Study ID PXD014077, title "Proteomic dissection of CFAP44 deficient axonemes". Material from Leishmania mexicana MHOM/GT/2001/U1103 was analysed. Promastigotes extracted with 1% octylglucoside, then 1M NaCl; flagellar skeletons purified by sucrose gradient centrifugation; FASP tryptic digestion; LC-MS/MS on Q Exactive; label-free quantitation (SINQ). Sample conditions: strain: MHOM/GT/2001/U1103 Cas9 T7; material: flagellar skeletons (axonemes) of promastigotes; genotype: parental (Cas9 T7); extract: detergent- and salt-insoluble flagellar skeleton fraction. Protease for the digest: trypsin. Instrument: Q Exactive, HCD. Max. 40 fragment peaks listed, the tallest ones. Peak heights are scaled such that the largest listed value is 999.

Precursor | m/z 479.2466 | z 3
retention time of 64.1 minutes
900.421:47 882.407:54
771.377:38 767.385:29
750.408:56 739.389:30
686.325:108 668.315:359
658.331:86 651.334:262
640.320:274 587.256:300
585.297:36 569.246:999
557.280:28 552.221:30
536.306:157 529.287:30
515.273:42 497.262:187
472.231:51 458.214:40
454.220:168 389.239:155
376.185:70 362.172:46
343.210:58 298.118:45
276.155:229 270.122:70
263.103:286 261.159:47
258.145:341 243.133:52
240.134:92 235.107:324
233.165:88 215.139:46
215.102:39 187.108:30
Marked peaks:
* 276.16 = y2 +EK
* 389.24 = y3 +L
* 536.31 = y4 +F
* 651.33 = y5 +D
* 750.41 = y6 +V
* 472.23 = b3 +EWR
* 587.26 = b4 +D
* 686.33 = b5 +V
* 900.42 = b7 +VD
* 258.15 = y2-H2O
* 298.12 = b2-H2O
* 454.22 = b3-H2O
* 569.25 = b4-H2O
* 668.32 = b5-H2O
* 767.39 = b6-H2O
* 882.41 = b7-H2O
* 658.33 = a5
* 187.11 = DV-CO internal
* 215.10 = DV internal
* 215.14 = LE-CO internal
* 233.17 = FL-CO internal
* 235.11 = DF-CO internal
* 243.13 = LE internal
* 261.16 = FL internal
* 263.10 = DF internal
* 362.17 = VDF internal
* 376.19 = DFL internal
* 458.21 = WRD internal
* 557.28 = WRDV internal
First choice: EWRDVVDFLEK
Estimated probability: 99%
Modified residues: none
Chemical formula: C66H98N16O20
Monoisotopic mass: 1434.7143 Da
Precursor mass error: +2.5 ppm
Backbone bonds with an ion: 7 of 10
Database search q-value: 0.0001
Residues whose order the peaks leave open: E1-R3, E10-K11